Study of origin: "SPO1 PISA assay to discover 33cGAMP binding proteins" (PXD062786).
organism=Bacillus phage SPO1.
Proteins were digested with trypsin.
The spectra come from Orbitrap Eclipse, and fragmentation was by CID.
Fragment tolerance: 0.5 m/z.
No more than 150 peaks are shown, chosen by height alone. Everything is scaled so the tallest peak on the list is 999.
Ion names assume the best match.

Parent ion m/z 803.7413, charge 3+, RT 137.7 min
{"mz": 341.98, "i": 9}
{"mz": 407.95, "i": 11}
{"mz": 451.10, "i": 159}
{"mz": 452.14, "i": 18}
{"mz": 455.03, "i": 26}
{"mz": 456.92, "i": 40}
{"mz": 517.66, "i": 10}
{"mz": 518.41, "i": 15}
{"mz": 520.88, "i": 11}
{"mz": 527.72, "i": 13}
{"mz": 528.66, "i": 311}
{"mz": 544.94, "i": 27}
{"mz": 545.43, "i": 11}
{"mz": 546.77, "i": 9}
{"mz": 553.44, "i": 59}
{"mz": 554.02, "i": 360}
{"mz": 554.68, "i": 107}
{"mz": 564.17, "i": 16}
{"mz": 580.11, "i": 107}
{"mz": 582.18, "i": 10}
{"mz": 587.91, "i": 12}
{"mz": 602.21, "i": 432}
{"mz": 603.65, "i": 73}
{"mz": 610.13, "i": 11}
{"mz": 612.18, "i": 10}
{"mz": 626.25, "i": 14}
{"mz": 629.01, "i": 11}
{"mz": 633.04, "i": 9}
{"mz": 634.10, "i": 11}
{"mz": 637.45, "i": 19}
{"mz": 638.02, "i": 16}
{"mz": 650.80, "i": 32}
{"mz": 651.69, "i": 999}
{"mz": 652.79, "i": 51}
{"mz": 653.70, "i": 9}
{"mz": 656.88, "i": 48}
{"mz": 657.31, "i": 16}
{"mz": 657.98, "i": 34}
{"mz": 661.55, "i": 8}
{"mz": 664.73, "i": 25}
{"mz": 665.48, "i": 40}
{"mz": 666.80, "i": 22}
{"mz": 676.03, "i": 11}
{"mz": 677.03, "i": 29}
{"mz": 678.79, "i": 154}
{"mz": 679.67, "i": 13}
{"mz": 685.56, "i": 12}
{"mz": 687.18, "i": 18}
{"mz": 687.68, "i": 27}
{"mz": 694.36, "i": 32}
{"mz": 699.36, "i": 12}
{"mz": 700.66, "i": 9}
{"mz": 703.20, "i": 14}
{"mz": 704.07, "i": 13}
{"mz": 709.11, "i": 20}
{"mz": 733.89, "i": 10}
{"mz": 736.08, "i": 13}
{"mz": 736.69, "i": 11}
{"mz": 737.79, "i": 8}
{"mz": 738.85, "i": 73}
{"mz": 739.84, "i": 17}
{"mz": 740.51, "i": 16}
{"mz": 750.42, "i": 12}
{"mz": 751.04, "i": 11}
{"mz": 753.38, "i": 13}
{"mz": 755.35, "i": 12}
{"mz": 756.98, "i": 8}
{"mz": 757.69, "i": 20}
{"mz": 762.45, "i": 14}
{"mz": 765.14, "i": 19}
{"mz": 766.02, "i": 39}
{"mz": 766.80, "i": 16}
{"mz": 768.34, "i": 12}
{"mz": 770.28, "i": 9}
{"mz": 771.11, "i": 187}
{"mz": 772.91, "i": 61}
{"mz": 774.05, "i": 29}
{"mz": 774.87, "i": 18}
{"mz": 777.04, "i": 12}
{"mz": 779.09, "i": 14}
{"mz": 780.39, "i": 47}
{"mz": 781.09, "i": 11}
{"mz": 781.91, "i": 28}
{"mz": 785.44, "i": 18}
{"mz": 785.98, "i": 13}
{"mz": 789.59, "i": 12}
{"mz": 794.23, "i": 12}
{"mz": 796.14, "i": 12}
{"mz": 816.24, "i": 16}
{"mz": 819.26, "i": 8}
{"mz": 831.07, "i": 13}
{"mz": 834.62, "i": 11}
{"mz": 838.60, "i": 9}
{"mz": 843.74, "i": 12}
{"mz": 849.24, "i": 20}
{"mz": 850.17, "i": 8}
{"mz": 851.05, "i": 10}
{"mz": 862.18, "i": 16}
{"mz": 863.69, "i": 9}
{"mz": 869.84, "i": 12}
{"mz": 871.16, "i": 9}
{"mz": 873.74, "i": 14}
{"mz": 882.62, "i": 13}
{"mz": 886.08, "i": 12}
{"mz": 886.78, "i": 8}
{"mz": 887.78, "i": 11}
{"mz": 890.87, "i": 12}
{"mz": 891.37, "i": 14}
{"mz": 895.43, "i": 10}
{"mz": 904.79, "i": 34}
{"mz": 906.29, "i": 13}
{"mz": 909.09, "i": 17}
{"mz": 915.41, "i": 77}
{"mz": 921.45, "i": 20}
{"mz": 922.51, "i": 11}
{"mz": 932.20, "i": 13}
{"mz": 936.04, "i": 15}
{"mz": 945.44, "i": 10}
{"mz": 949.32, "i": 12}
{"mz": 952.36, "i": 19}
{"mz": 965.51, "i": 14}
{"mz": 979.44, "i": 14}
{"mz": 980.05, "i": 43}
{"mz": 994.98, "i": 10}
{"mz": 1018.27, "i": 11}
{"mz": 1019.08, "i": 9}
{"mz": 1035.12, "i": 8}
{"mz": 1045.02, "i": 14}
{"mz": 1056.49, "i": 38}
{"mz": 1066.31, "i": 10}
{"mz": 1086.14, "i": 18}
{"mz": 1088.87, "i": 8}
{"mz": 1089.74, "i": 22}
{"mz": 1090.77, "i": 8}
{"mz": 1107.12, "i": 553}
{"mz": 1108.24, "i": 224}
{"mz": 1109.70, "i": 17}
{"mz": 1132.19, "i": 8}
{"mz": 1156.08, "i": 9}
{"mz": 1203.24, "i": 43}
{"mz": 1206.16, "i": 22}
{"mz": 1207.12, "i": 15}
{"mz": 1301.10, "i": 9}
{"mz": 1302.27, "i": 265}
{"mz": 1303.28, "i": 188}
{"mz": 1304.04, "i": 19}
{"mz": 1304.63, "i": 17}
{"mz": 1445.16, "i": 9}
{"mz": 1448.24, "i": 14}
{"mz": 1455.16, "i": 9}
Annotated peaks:
451.10 y1 +K(tmtpro)
580.11 y2 +E
766.02 y4 +DA
1107.12 y7 +PDE
554.02 y7^2
1206.16 y8 +V
603.65 y8^2
677.03 y9^2 +F
528.66 b7^2
1203.24 b8 +F
602.21 b8^2
1302.27 b9 +V
651.69 b9^2
915.41 b14^2
452.14 y1 13C
1108.24 y7 13C
1207.12 y8 13C
1303.28 b9 13C
Putative peptide: (tmtpro)-AYAGEIM(ox)FVPDEDAEK(tmtpro) 98%
Modifications: a TMTpro tag on the N-terminus, oxidation on M7 and a TMTpro tag on K16; Precursor mass error: -1.9 ppm; Intensity explained: 60%; Backbone bonds with an ion: 6 of 15; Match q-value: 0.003; Stretches of unproven order: A1-M7, P10-E12, D13-A14